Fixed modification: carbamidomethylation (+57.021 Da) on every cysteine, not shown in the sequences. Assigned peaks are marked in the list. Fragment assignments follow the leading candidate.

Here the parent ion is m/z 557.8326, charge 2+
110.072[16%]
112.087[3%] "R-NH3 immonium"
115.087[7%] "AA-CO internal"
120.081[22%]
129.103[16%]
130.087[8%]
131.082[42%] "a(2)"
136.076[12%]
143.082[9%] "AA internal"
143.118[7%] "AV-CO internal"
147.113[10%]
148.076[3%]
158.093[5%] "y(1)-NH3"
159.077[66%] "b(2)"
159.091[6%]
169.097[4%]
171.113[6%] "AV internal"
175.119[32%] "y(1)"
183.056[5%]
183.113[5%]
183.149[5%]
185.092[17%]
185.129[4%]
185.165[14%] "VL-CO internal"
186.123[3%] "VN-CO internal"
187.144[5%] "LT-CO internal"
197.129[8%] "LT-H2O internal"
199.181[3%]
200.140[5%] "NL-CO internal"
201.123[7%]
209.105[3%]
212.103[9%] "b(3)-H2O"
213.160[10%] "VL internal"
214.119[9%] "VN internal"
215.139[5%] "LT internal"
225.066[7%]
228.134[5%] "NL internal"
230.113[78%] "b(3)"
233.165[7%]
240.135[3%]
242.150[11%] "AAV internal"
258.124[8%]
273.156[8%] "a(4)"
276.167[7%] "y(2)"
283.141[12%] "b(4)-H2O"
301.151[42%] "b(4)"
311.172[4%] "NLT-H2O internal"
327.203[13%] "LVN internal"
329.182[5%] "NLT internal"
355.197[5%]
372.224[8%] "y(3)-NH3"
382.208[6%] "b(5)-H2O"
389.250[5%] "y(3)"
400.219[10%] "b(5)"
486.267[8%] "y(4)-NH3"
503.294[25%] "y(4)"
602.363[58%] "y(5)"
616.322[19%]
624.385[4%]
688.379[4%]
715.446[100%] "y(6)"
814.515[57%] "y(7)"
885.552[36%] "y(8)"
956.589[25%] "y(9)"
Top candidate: SAAAVLVNLTR
Conf.: 99%
Mods: none | Calculated mass: 1113.6506 Da | Explained intensity: 79% | Bonds covered: 9 of 10 | Neutral mass: 1113.651 Da

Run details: Species in the dataset: Spodoptera frugiperda and Trichoplusia ni. Sample details: strain: Sf21; material: cells; extract: tryptic peptides, high pH reversed-phase prefractionated; method: MaxQuant Andromeda peak list, HCD FTMS. Proteins were cut into peptides with trypsin. Peaks come from MaxQuant's processed lists, in which most multiply charged fragments are given as 1+.